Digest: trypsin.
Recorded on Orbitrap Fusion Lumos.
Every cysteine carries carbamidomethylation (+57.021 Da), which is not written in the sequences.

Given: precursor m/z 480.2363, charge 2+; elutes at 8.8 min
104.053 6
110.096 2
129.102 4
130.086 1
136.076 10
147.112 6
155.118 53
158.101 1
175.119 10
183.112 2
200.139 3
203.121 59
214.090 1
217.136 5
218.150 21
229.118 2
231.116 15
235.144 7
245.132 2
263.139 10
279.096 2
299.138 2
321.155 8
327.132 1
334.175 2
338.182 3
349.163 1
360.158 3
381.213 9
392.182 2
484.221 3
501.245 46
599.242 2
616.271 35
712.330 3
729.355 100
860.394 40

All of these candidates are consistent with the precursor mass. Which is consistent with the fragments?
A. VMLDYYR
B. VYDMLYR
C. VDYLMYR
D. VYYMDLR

The peptide is VMLDYYR (A). Matched b and y ion counts: 7 for A, 4 for B, 3 for C and 3 for D.

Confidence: very strong
Peak labels:
* 104.053 = Imm-M
* 136.076 = Imm-Y
* 175.119 = y1
* 203.121 = a2
* 217.136 = int ML-CO
* 229.118 = int LD
* 231.116 = b2
* 245.132 = int ML
* 279.096 = int DY
* 299.138 = int YY-CO
* 321.155 = y2-NH3
* 327.132 = int YY
* 338.182 = y2
* 360.158 = int MLD
* 392.182 = int LDY
* 484.221 = y3-NH3
* 501.245 = y3
* 599.242 = y4-NH3
* 616.271 = y4
* 712.330 = y5-NH3
* 729.355 = y5
* 860.394 = y6